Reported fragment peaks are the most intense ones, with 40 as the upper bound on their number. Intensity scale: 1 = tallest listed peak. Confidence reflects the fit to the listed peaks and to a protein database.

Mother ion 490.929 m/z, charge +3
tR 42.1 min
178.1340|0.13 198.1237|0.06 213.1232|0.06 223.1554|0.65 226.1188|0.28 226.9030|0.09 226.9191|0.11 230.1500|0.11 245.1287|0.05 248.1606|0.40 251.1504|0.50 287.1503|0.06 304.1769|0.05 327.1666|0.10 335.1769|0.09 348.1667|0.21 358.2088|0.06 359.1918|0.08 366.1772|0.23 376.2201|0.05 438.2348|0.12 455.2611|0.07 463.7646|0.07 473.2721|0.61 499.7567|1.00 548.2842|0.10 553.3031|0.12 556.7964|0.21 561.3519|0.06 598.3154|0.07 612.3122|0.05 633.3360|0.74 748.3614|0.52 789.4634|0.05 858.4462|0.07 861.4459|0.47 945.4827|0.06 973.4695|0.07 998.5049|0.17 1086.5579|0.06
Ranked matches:
1. HLDFRITDPQTK (0.99)
Calculated mass: 1469.7627 Da
Measured neutral mass: 1469.765 Da
Annotation:
178.1340|0.13(?) 198.1237|0.06(int PQ-CO) 213.1232|0.06(?) 223.1554|0.65(a2) 226.1188|0.28(int PQ) 226.9030|0.09(?) 226.9191|0.11(?) 230.1500|0.11(y2-H2O) 245.1287|0.05(?) 248.1606|0.40(y2) 251.1504|0.50(b2) 287.1503|0.06(?) 304.1769|0.05(int FR) 327.1666|0.10(int PQT) 335.1769|0.09(b5^2) 348.1667|0.21(b3-H2O) 358.2088|0.06(y3-H2O) 359.1918|0.08(y3-NH3) 366.1772|0.23(b3) 376.2201|0.05(y3) 438.2348|0.12(?) 455.2611|0.07(y4-H2O) 463.7646|0.07(?) 473.2721|0.61(y4) 499.7567|1.00(b8^2) 548.2842|0.10(b9^2) 553.3031|0.12(y9^2) 556.7964|0.21(?) 561.3519|0.06(?) 598.3154|0.07(?) 612.3122|0.05(b10^2) 633.3360|0.74(?) 748.3614|0.52(?) 789.4634|0.05(?) 858.4462|0.07(?) 861.4459|0.47(?) 945.4827|0.06(?) 973.4695|0.07(?) 998.5049|0.17(b8) 1086.5579|0.06(?)

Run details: The proteins were cleaved with trypsin. Run on Orbitrap Exploris 480, fragmented with HCD.